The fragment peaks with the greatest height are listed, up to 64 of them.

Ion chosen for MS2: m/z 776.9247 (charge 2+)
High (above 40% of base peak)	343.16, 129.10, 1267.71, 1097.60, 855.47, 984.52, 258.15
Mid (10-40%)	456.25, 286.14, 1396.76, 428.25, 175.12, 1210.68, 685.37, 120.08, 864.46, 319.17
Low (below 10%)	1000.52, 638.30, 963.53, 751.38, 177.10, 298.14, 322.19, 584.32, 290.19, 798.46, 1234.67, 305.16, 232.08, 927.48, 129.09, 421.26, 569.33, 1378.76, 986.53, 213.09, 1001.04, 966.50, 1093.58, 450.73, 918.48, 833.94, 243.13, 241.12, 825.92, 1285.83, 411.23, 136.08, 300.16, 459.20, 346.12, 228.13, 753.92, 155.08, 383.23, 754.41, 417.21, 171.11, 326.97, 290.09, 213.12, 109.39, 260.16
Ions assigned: y1 (175.12); y2 (322.19); y3 (421.26); y4 (584.32); y5 (685.37); y6 (798.46); y7 (855.47); y8 (984.52); y9 (1097.60); y10 (1210.68); y11 (1267.71); y12 (1396.76); b2 (286.14); b3 (343.16); b4 (456.25); b5 (569.33); y2-NH3 (305.16); y8-H2O (966.50); a1 (129.10); a2 (258.15); a4 (428.25); int(GL) (171.11); int(LE) (243.13); int(EGL) (300.16); imm F (120.08); imm Y (136.08)
Call: (cam)-VEGLLEGLTYVFR
Assignment confidence: good
Runners-up: none
Modified residues: carbamidomethylation on the N-terminus; Calculated mass: 1551.8297 Da; Mass error: +3.3 ppm; Explained intensity: 77%; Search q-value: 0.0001; Neutral mass: 1551.835 Da; Order not shown by the fragments: none

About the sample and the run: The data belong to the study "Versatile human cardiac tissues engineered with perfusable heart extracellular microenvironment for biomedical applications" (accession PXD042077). The origin of the sample is Sus scrofa domesticus. Conditions of this sample: material: decellularized heart extracellular matrix hydrogel. The proteins were cleaved with trypsin. The mass spectrometer used was Q Exactive HF, with HCD as the fragmentation method.